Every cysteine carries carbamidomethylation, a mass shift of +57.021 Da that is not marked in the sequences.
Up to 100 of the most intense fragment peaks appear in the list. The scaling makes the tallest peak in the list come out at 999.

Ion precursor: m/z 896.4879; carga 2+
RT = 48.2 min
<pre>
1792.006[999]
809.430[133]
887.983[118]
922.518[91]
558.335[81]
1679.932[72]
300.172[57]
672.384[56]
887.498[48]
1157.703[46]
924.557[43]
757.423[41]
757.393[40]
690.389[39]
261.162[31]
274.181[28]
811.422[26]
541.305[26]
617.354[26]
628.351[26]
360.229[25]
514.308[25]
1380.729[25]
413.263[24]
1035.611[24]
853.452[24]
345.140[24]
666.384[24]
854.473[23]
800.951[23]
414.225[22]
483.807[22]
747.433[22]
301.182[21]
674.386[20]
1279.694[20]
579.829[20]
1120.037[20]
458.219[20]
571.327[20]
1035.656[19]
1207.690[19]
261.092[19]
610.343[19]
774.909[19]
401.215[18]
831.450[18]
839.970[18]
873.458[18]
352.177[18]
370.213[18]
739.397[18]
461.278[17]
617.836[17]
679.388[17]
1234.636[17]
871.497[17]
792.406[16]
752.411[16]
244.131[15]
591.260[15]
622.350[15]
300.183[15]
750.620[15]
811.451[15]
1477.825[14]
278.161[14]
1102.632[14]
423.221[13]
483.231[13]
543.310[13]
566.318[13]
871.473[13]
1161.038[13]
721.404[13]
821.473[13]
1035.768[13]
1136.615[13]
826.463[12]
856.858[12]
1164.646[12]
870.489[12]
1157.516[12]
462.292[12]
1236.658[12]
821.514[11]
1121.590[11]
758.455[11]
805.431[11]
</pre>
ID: LWITNEIIHNPTVNK
Posterior probability: 0.99
Alternative assignments: none
Modifications: none; Chemical formula: C82H130N22O23; Precursor mass error: -3.7 ppm; Share of listed intensity explained: 33%; Bond coverage: 13 of 14; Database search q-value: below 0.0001; Stretches of unproven order: N14-K15
Matched peaks:
y2-NH3: 244.131
y2: 261.162
b2: 300.172
y3: 360.229
b3: 413.263
y4: 461.278
b4: 514.308
y5-NH3: 541.305
y5: 558.335
b5-H2O: 610.343
b10(2+): 617.836
b5: 628.351
y6: 672.384
b6-H2O: 739.397
b6: 757.393
b13-H2O(2+): 757.423
y7-NH3: 792.406
y7: 809.430
y14-NH3(2+): 831.450
y14(2+): 839.970
b7-NH3: 853.452
b7: 870.489
prec-H2O(2+): 887.498
prec-NH3(2+): 887.983
y8: 922.518
y9: 1035.611
b9-H2O: 1102.632
y10: 1164.646

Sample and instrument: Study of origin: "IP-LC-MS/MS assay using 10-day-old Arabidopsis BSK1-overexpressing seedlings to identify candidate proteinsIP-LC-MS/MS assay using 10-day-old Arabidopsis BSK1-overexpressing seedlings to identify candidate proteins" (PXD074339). The sample originates from Arabidopsis thaliana. The peptides come from proteins digested with trypsin. Recorded with CID fragmentation (instrument: timsTOF Pro).